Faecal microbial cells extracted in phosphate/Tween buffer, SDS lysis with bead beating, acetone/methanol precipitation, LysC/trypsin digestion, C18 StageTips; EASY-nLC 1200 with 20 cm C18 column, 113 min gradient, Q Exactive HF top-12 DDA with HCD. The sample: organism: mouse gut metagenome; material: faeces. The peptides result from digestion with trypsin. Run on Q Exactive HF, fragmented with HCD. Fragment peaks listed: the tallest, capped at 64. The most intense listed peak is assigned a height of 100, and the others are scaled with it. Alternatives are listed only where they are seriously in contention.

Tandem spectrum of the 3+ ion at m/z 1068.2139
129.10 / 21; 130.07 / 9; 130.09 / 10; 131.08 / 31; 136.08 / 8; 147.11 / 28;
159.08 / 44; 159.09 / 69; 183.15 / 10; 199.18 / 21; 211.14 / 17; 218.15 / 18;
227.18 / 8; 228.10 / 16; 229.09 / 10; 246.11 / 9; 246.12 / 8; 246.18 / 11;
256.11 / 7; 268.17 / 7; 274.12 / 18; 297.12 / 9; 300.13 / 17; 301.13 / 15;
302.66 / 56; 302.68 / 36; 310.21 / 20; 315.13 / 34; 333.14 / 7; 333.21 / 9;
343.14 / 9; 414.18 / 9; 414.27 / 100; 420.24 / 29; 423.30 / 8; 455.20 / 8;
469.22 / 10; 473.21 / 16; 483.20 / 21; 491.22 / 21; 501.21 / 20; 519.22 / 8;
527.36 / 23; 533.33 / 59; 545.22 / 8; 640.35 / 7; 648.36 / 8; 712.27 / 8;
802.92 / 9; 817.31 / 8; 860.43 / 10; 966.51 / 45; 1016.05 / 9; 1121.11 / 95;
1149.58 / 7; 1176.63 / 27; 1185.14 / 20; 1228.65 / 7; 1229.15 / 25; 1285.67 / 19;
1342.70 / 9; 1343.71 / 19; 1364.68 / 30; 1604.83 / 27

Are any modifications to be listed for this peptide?
Modifications to report: none.

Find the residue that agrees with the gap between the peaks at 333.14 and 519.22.
A difference of 186.08 is observed; it matches tryptophan (W), residue mass 186.08.

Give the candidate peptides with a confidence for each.
SASSWNNSQPLVLVDGIERPMSSVDISSVK
Confidence: 99%
Alternatives: -

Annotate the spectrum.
{"y1": 147.11, "y2": 246.18, "y3": 333.21, "y4": 420.24, "y5": 533.33, "y6": 648.36, "y11": 1149.58, "y15": 1604.83, "y15^2": 802.92, "y16^2": 860.43, "y18^2": 966.51, "y19^2": 1016.05, "y21^2": 1121.11, "y22^2": 1185.14, "y23^2": 1228.65, "y24^2": 1285.67, "y25^2": 1342.70, "b2": 159.08, "b3": 246.11, "b4": 333.14, "b5": 519.22, "y1-18": 129.10, "y1-17": 130.09, "y22-17^2": 1176.63, "b3-18": 228.10, "b4-18": 315.13, "b5-18": 501.21, "b8-17": 817.31, "a2": 131.08, "a5": 491.22, "int. PL-28": 183.15, "int. PL": 211.14, "int. NN": 229.09, "int. SW-28": 246.12, "int. SW-18": 256.11, "int. SW": 274.12, "int. WN": 301.13, "int. PLV": 310.21, "int. PLVL": 423.30, "imm W": 159.09}

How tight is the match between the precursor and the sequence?
From the calculated m/z, 1068.2065, an error of +7.0 ppm follows.

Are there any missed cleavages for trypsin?
It has none.